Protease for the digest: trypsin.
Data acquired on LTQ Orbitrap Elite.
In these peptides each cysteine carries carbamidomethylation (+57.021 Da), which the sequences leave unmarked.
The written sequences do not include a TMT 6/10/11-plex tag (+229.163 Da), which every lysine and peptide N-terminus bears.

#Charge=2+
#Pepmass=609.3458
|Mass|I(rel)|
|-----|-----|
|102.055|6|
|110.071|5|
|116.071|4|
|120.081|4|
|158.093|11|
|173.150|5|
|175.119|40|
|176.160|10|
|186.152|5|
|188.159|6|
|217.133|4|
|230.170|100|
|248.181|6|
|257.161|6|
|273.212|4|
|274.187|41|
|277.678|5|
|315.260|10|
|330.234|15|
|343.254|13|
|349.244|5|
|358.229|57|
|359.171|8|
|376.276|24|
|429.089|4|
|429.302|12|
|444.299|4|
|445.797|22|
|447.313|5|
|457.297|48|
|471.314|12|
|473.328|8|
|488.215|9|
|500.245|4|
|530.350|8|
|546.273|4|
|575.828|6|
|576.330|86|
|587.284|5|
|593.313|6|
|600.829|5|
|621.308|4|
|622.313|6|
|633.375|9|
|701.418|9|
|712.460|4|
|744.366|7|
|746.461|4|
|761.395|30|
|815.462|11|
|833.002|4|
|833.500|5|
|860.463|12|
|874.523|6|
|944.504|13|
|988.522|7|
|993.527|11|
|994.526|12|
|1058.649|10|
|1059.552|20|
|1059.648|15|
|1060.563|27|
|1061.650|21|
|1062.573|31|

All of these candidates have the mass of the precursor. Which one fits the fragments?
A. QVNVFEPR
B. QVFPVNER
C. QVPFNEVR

C fits best.

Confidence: 99%
Identified fragments:
102.055  E immonium
120.081  F immonium
158.093  y(1)-NH3
175.119  y(1)
230.170  intact tag
257.161  y(2)-NH3
274.187  y(2)
330.234  a(1)
358.229  b(1)
359.171  internal-PFN
429.302  a(2)
457.297  b(2)
488.215  internal-PFNE
500.245  y(4)-NH3
587.284  internal-PFNEV
600.829  parent-NH3^2
701.418  b(4)
744.366  y(6)-NH3
761.395  y(6)
815.462  b(5)
860.463  y(7)
944.504  b(6)